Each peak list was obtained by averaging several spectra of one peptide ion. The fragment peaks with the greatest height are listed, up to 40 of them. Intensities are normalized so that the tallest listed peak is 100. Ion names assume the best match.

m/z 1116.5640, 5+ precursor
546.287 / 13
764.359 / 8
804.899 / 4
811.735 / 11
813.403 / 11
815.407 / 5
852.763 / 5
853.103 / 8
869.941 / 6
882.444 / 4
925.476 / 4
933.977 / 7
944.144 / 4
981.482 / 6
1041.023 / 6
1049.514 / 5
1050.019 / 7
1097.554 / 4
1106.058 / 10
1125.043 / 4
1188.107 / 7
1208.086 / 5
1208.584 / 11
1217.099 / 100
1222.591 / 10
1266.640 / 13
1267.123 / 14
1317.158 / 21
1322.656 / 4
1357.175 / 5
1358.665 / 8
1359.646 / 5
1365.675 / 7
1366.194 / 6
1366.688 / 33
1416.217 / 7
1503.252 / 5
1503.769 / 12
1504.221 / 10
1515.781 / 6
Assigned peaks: 546.29 -> y5 | 925.48 -> y8 +NHK | 981.48 -> y17^2 | 1125.04 -> y20^2 +SSL | 1217.10 -> y22^2 +PS | 811.74 -> y22^3 | 1266.64 -> y23^2 +V | 1317.16 -> y24^2 +T | 1366.69 -> y25^2 +V | 1416.22 -> y26^2 +V | 1503.25 -> y28^2 +SS | 1358.67 -> b13 | 813.40 -> b16^2 +PAV | 869.94 -> b17^2 +L | 933.98 -> b18^2 +Q | 1049.51 -> b21^2 +SSG | 1106.06 -> b22^2 +L | 1208.09 -> y22-18^2 | 1208.58 -> y22-17^2 | 804.90 -> b16-17^2 | 1041.02 -> b21-17^2 | 1097.55 -> b22-17^2 | 1222.59 -> b24-17^2 | 1322.66 -> b26-17^2 | 1365.68 -> b27-18^2 | 1366.19 -> b27-17^2 | 1515.78 -> b30-17^2 | 1050.02 -> b21^2+i | 1267.12 -> y23^2+i | 1359.65 -> b13+i | 1503.77 -> y28^2+i
Rank 1: WNSGALTSGVHTFPAVLQSSGLYSLSSVVTVPSSSLGTQTYIC[+57.0215]NVNHKPSNTK
Confidence: strong
PTMs: carbamidomethylation on C43
Theoretical neutral mass: 5577.7838 Da
Explained intensity: 87%

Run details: MS/MS fragmentation: HCD.